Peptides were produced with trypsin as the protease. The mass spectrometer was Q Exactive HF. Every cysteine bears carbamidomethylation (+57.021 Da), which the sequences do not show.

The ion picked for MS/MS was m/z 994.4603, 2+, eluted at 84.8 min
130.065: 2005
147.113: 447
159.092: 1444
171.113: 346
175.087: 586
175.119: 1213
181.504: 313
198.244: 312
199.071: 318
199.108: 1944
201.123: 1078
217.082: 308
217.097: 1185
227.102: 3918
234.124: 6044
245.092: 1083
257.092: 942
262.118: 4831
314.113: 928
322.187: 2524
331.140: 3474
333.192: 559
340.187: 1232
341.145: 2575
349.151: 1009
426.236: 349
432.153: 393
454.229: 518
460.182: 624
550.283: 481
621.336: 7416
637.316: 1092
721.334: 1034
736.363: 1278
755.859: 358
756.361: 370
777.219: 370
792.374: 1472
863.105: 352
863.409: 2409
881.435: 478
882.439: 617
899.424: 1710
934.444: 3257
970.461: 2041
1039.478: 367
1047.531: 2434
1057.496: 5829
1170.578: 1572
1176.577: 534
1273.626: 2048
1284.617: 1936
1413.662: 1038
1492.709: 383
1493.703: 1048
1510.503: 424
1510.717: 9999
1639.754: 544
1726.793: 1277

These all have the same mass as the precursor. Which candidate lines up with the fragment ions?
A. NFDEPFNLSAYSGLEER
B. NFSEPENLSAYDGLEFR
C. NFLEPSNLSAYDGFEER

NFSEPENLSAYDGLEFR, labeled B. Matched b and y ion counts: 3 for A, 16 for B and 3 for C.

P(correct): 0.99
Annotated peaks:
internal GL	171.113
y_1	175.119
internal SE-H2O	199.071
internal EP-CO	199.108
internal LS	201.123
internal SE	217.082
internal EP	227.102
a_2	234.124
b_2-NH3	245.092
b_2	262.118
y_2	322.187
b_3-H2O	331.140
internal PEN	341.145
b_3	349.151
internal PENL	454.229
b_4-H2O	460.182
y_5	621.336
y_6	736.363
y_13^2	755.859
y_13^2 isotope	756.361
y_7	899.424
y_8	970.461
y_9-H2O	1039.478
y_9	1057.496
y_10	1170.578
y_11	1284.617
y_12	1413.662
y_13-H2O	1492.709
y_13-NH3	1493.703
y_13	1510.717
y_14	1639.754
y_15	1726.793